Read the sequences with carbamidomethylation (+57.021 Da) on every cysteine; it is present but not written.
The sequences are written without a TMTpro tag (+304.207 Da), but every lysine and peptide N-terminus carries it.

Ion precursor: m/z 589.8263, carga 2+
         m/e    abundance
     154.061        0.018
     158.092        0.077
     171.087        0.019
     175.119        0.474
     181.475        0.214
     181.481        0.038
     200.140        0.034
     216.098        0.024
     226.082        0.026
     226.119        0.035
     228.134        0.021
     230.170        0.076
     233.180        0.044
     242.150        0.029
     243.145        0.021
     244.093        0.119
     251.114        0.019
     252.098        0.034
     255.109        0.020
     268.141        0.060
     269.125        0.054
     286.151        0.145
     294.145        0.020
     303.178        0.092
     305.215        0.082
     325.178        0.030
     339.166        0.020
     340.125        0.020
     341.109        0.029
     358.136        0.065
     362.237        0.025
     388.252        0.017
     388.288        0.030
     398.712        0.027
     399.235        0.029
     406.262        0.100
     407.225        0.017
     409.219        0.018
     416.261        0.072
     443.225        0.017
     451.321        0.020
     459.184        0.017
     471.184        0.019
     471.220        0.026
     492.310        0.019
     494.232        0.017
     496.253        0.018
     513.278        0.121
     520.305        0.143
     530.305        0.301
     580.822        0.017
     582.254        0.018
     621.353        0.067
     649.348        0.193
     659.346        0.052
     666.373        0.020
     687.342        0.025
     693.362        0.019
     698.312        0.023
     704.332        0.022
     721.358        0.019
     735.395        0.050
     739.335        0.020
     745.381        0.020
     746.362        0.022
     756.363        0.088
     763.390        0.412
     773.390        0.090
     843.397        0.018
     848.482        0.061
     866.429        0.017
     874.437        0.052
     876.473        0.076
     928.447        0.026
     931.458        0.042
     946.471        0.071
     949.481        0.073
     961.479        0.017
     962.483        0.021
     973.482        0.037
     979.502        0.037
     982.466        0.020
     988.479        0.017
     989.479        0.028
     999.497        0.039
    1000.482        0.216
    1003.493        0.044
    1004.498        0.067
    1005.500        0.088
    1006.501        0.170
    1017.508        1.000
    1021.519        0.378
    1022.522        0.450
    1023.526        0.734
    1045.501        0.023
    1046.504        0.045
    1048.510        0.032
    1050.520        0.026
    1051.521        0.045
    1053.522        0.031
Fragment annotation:
| m/z | ion |
|---|---|
| 158.092 | y1-NH3 |
| 175.119 | y1 |
| 286.151 | y2-NH3 |
| 303.178 | y2 |
| 305.215 | intact tag |
| 340.125 | NEN-H2O internal |
| 358.136 | NEN internal |
| 399.235 | y3-NH3 |
| 406.262 | b1 |
| 416.261 | y3 |
| 471.220 | NENI internal |
| 492.310 | a2 |
| 513.278 | y4-NH3 |
| 520.305 | b2 |
| 530.305 | y4 |
| 580.822 | precursor-H2O 2+ |
| 621.353 | a3 |
| 649.348 | b3 |
| 659.346 | y5 |
| 735.395 | a4 |
| 745.381 | b4-H2O |
| 746.362 | b4-NH3 |
| 756.363 | y6-NH3 |
| 763.390 | b4 |
| 773.390 | y6 |
| 848.482 | a5 |
| 876.473 | b5 |
Sequence: TNENIQR (95%)
Explained intensity: 36%; Cleavages seen: 6 of 6; Measured neutral mass: 1177.638 Da; Stretches of unproven order: none

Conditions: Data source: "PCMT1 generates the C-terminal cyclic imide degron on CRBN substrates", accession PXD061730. Species listed for the study: Homo sapiens and Mus musculus. The sample: run type: fraction series; material: hippocampus; tmt channels: wild type and Crbn knockout mice (4 each); fraction: 7. Digestion: trypsin. Acquisition: HCD on Orbitrap Eclipse.